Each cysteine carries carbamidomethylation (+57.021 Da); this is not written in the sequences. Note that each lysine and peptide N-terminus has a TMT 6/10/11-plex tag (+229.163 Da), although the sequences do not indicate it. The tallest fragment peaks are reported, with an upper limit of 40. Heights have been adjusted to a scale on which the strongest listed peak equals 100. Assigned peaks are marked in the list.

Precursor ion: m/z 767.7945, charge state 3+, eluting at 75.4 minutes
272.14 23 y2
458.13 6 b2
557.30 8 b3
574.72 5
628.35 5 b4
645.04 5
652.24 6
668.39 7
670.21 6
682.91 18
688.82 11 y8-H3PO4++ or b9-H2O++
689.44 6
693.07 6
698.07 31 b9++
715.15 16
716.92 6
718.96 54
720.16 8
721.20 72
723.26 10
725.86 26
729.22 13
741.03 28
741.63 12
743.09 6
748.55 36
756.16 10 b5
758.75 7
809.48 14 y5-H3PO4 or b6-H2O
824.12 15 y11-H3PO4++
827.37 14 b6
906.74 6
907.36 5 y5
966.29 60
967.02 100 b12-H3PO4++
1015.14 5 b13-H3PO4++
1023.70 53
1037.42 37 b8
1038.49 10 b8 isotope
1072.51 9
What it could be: {"DLVAQAPLKPKT[Phospho]PR": "near certain"}
Modified residues: phosphorylation on T12 | Precursor mass error: +1.2 ppm | Intensity explained: 38% | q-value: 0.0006 | Protein match: Metastasis-associated protein MTA2 (MTA2, O94776) | Location: 523-536 | Observed mass: 2300.362 Da | Order not shown by the fragments: D1-L2, P7-L8, P10-T12, P13-R14

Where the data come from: Sample from Homo sapiens. Conditions of this sample: strain: HEK293T; material: cells; extract: phosphopeptide enrichment (Fe-NTA); fraction: 1. Protease: trypsin. Instrument: Orbitrap Fusion Lumos; fragmentation: CID. Fragment masses are of low resolution, good to about 0.5 m/z.